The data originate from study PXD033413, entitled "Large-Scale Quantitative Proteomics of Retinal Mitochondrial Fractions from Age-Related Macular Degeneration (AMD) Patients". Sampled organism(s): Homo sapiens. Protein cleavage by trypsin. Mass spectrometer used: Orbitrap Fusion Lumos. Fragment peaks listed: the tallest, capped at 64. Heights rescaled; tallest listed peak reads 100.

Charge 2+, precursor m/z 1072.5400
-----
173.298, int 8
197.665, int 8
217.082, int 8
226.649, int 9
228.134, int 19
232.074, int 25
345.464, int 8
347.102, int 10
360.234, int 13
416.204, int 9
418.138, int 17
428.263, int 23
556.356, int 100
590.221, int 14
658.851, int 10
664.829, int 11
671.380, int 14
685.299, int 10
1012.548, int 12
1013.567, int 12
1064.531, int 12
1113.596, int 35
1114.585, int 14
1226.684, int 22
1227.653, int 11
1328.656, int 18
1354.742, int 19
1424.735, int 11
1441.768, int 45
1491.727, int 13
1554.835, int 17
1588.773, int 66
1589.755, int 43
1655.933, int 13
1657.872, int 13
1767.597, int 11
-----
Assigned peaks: 556.356 = b6+, 1588.773 = y15+, 228.134 = b3+, 1013.567 = b11-H2O+
Ranked matches:
#1 VAGKTVLTSSSPSAM[Oxidation]TLSYLD [tentative]
Measured neutral mass: 2143.065 Da